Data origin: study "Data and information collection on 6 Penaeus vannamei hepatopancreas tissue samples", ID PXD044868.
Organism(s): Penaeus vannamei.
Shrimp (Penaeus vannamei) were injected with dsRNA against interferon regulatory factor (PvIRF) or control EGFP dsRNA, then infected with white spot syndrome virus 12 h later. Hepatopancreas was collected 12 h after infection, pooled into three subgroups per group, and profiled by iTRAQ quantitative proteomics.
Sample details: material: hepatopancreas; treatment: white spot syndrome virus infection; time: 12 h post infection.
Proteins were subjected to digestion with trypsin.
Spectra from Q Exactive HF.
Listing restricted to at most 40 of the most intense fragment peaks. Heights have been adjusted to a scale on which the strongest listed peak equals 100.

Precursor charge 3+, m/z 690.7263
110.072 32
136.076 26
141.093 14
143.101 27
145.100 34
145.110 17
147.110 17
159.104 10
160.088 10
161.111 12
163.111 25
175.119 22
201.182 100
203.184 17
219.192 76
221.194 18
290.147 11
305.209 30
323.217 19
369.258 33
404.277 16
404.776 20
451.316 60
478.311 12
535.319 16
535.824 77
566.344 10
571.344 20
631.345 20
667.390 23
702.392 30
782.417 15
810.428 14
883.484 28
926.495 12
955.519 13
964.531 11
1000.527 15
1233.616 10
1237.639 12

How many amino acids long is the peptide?
Its length is 10 residues.

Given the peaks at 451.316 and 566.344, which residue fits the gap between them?
gap=115.028; residue=aspartate (D); residue mass=115.027

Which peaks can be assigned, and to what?
y1 = 451.316, y2 = 566.344, y3 = 667.390, y4 = 782.417, y6 = 1000.527, b1++ = 369.258, b2++ = 404.776, b3++ = 478.311, b4++ = 535.824, b5++ = 571.344, b7++ = 702.392, b9++ = 810.428

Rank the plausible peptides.
  (itraq8)-K(itraq8)AFDAFDTDK(itraq8) [99%]

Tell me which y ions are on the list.
y1, y2, y3, y4 and y6.

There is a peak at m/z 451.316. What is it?
m/z 451.316 is y1: the last residue (K), charge 1+.

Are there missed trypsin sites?
The number of missed sites is 1: after K1.